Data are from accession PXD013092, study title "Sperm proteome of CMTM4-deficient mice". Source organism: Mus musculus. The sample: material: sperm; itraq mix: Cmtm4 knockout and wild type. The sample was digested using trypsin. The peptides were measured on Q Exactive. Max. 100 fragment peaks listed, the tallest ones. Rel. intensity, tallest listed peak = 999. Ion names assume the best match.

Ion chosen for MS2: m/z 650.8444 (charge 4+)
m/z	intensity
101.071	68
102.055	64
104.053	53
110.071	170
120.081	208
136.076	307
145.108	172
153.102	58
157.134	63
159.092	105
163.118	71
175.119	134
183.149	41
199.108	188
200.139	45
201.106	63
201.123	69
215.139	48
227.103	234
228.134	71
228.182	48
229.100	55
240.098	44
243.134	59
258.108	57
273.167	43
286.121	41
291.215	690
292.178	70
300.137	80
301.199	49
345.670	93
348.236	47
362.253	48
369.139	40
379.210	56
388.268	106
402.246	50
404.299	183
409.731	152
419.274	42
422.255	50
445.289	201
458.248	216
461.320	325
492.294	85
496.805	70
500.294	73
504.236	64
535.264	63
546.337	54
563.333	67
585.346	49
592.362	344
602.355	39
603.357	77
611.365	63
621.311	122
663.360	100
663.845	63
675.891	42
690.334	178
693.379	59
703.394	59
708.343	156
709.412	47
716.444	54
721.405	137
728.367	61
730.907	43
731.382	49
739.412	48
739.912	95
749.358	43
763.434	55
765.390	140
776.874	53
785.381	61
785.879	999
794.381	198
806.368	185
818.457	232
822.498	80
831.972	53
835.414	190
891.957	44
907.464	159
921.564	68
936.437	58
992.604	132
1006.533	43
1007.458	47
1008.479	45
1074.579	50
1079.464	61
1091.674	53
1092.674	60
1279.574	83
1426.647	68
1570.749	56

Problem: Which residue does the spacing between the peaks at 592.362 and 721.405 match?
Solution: Observed 129.043, residue mass 129.043, matched to glutamate (E).

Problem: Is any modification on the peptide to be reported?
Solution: Yes, it is modified: an iTRAQ 4-plex tag on the N-terminus and an iTRAQ 4-plex tag on K20.

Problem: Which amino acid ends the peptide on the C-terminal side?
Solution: Lysine (K)

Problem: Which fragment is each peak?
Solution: 291.215: y(1) +K[iTRAQ4plex], 404.299: y(2) +I, 461.320: y(3) +G, 592.362: y(4) +M, 721.405: y(5) +E, 818.457: y(6) +P, 409.731: y(6)^2, 292.178: b(1) +[iTRAQ4plex]-F, 379.210: b(2) +S, 492.294: b(3) +I, 563.333: b(4) +A, 765.390: b(6) +SD, 663.845: b(10)^2, 728.367: b(11)^2 +E, 1570.749: b(12) +D, 785.879: b(12)^2, 835.414: b(13)^2 +V, 891.957: b(14)^2 +L, 703.394: y(5)-H2O, 776.874: b(12)-H2O^2, 199.108: internal-PE-CO, 201.123: internal-SI, 215.139: internal-LE-CO, 227.103: internal-PE, 243.134: internal-LE, 102.055: immonium E, 104.053: immonium M, 120.081: immonium F, 136.076: immonium Y, 145.108: tag ion

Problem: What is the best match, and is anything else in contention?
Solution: [iTRAQ4plex]-FSIASDYRLEEDVLPEMGIK[iTRAQ4plex] [99%]

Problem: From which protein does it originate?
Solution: Serine (or cysteine) peptidase inhibitor, clade A, member 3K (Serpina3k, A0A0R4J0I1), residues 315 to 334.